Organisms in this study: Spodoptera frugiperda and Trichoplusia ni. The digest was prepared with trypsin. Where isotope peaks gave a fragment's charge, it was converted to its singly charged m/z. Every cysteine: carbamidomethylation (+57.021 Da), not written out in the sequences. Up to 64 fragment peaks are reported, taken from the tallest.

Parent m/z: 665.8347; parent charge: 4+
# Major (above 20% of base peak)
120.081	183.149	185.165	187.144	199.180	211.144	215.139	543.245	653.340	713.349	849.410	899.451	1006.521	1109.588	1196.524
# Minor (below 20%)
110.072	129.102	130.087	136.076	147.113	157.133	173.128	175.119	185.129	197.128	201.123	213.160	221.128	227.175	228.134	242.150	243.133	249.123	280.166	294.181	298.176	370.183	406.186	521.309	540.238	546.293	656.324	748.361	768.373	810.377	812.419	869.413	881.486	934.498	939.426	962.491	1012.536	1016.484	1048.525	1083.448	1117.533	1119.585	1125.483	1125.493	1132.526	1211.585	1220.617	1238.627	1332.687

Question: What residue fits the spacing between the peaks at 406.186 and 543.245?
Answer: Peak-to-peak difference 137.059; matches histidine (H), residue mass 137.059.

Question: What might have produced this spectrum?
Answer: LPDHVTM(ox)EEGALLEPLSVGIHACR (high, 99%)

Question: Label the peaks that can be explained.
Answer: 1109.588 y10, 899.451 y8, 713.349 y6, 183.149 a2, 215.139 internal LE-CO, 211.144 b2, 199.180 internal LL-CO, 543.245 y4, 1196.524 b11, 175.119 y1, 110.072 imm(H), 1220.617 y11-H2O, 812.419 y7, 298.176 a3, 227.175 internal LL, 243.133 internal LE, 173.128 internal VT-CO, 201.123 internal VT, 656.324 y5, 242.150 internal GAL, 406.186 y3, 1238.627 y11, 546.293 y10-H2O++, 939.426 b8, 1012.536 y9, 1132.526 b11-CH4SO, 1125.493 b10, 810.377 b7, 157.133 internal AL-CO, 185.129 internal AL